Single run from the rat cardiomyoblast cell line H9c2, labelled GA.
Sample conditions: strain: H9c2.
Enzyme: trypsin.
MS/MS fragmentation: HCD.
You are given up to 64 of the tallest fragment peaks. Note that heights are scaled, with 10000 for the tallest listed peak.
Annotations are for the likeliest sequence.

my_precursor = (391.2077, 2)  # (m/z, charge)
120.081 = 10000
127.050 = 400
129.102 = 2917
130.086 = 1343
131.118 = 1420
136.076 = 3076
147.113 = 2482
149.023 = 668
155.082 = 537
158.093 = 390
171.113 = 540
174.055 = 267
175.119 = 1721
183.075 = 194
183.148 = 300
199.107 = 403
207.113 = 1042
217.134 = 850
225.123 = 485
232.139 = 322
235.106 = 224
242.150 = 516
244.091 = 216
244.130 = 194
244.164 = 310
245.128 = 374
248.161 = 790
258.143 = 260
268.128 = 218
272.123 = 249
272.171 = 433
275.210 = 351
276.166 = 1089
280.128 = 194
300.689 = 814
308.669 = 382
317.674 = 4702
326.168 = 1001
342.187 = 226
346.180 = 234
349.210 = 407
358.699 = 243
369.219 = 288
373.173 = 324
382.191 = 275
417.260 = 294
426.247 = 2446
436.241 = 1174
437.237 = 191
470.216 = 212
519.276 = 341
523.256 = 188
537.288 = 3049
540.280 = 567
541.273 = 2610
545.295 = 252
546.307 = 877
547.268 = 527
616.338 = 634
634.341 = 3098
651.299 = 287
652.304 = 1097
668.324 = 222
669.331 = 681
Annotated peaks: 120.081 is immonium F, 129.102 is y1-H2O, 130.086 is y1-NH3, 147.113 is y1, 171.113 is int PT-CO, 199.107 is int PT, 217.134 is a2, 245.128 is b2, 248.161 is y2, 308.669 is y6-H2O++, 317.674 is y6++, 346.180 is b3, 349.210 is y3, 436.241 is y4, 519.276 is y5-H2O, 537.288 is y5, 634.341 is y6
Candidate peptides: {"FPTSTTK": "99%"}
Theoretical neutral mass: 780.4018 Da; Cleavages seen: 6 of 6; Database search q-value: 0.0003; Observed mass: 780.401 Da; Order not shown by the fragments: none